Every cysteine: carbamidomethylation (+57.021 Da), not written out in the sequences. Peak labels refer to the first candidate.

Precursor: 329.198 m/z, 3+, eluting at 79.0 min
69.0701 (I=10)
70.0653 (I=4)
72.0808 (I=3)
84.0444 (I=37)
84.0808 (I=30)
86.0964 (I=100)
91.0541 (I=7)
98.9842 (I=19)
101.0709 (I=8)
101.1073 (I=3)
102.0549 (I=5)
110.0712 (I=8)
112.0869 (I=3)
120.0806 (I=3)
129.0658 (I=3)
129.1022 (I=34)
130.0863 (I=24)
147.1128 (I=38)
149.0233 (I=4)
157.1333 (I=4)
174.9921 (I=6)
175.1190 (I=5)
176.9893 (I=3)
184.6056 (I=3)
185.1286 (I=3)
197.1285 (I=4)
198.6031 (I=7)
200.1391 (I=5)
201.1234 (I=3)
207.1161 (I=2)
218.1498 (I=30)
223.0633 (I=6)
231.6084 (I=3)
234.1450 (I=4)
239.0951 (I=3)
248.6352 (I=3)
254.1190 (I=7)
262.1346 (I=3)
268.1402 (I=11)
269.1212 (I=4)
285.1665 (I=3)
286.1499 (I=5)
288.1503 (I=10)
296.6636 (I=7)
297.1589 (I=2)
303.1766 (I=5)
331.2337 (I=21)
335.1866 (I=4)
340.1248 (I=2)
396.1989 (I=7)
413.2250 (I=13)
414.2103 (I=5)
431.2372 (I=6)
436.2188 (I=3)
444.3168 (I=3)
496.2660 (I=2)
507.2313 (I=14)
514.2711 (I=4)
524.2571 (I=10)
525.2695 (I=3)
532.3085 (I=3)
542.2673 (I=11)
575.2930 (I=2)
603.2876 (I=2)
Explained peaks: 147.11 -> y1 +K | 218.15 -> y2 +A | 331.23 -> y3 +L | 444.32 -> y4 +I | 286.15 -> b2 +ER | 414.21 -> b3 +Q | 542.27 -> b4 +Q | 129.10 -> y1-H2O | 130.09 -> y1-NH3 | 200.14 -> y2-H2O | 201.12 -> y2-NH3 | 268.14 -> b2-H2O | 269.12 -> b2-NH3 | 396.20 -> b3-H2O | 198.60 -> b3-H2O 2+ | 524.26 -> b4-H2O | 102.05 -> a1 | 514.27 -> a4 | 157.13 -> LA-CO internal | 185.13 -> LA internal | 285.17 -> RQ internal | 413.23 -> RQQ internal | 84.04 -> imm. E-H2O | 84.08 -> imm. K-NH3 | 86.10 -> imm. L/I | 101.07 -> imm. Q | 101.11 -> imm. K | 112.09 -> imm. R-NH3
Possible sequences:
1) ERQQILAK | 0.99
Mods: none; Monoisotopic mass: 984.5716 Da; Cleavages seen: 6 of 7; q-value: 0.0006; Order not shown by the fragments: E1-R2

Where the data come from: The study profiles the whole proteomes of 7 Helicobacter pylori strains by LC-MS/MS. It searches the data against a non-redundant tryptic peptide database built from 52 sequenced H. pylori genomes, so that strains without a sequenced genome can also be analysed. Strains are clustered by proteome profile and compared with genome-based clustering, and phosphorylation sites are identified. Sample details: organism: Helicobacter pylori. Digest: trypsin.